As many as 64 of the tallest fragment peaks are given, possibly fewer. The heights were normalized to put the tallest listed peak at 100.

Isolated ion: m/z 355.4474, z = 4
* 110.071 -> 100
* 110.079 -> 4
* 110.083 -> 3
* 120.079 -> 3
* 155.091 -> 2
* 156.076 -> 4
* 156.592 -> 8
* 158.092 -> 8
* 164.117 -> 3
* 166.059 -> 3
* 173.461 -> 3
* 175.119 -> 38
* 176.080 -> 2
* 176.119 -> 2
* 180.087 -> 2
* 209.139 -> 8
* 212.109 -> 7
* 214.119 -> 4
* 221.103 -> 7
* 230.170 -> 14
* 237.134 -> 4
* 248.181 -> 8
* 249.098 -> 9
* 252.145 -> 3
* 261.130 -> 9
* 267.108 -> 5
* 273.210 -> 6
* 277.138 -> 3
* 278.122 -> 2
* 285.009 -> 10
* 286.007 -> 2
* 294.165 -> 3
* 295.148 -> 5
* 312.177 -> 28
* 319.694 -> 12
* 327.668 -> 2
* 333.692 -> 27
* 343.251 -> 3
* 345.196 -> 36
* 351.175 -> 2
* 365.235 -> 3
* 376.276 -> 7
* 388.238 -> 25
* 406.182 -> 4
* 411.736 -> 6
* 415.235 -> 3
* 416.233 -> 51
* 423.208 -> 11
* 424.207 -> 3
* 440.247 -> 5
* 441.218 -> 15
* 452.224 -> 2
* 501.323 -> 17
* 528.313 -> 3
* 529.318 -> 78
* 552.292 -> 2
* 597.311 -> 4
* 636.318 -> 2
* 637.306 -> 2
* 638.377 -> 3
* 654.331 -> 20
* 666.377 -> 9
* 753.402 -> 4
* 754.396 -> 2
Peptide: (tmt)-DALHVGGVEHR 99%
Modifications: a TMT 6/10/11-plex tag on the N-terminus; Chemical formula: C58[13C]4H100N19[15N]O18; Calculated monoisotopic mass: 1417.7629 Da; Bonds covered: 10 of 10; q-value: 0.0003; Observed mass: 1417.760 Da; Order not fixed by the main ion series: none
Ions assigned:
* 110.071 -> 100 = imm H
* 110.079 -> 4 = unassigned
* 110.083 -> 3 = unassigned
* 120.079 -> 3 = unassigned
* 155.091 -> 2 = unassigned
* 156.076 -> 4 = unassigned
* 156.592 -> 8 = y2++
* 158.092 -> 8 = y1-NH3
* 164.117 -> 3 = unassigned
* 166.059 -> 3 = unassigned
* 173.461 -> 3 = unassigned
* 175.119 -> 38 = y1
* 176.080 -> 2 = unassigned
* 176.119 -> 2 = unassigned
* 180.087 -> 2 = unassigned
* 209.139 -> 8 = int(HV-CO)
* 212.109 -> 7 = y3-H2O++
* 214.119 -> 4 = int(VGG)
* 221.103 -> 7 = unassigned
* 230.170 -> 14 = whole tag
* 237.134 -> 4 = int(HV)
* 248.181 -> 8 = unassigned
* 249.098 -> 9 = int(EH-H2O)
* 252.145 -> 3 = unassigned
* 261.130 -> 9 = unassigned
* 267.108 -> 5 = int(EH)
* 273.210 -> 6 = unassigned
* 277.138 -> 3 = unassigned
* 278.122 -> 2 = unassigned
* 285.009 -> 10 = unassigned
* 286.007 -> 2 = unassigned
* 294.165 -> 3 = y2-H2O
* 295.148 -> 5 = y2-NH3
* 312.177 -> 28 = y2
* 319.694 -> 12 = unassigned
* 327.668 -> 2 = y6++
* 333.692 -> 27 = b4++
* 343.251 -> 3 = unassigned
* 345.196 -> 36 = b1
* 351.175 -> 2 = int(HVGG)
* 365.235 -> 3 = unassigned
* 376.276 -> 7 = unassigned
* 388.238 -> 25 = a2
* 406.182 -> 4 = unassigned
* 411.736 -> 6 = b6++
* 415.235 -> 3 = unassigned
* 416.233 -> 51 = b2
* 423.208 -> 11 = y3-H2O
* 424.207 -> 3 = unassigned
* 440.247 -> 5 = b7++
* 441.218 -> 15 = y3
* 452.224 -> 2 = unassigned
* 501.323 -> 17 = a3
* 528.313 -> 3 = unassigned
* 529.318 -> 78 = b3
* 552.292 -> 2 = unassigned
* 597.311 -> 4 = y5
* 636.318 -> 2 = y6-H2O
* 637.306 -> 2 = y6-NH3
* 638.377 -> 3 = a4
* 654.331 -> 20 = y6
* 666.377 -> 9 = b4
* 753.402 -> 4 = y7
* 754.396 -> 2 = unassigned

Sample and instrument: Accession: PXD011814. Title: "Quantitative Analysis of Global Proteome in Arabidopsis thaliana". The sample was taken from Arabidopsis thaliana. Experimental condition: material: seedling. Protease used: trypsin. Precursors were fragmented using HCD; instrument: Q Exactive.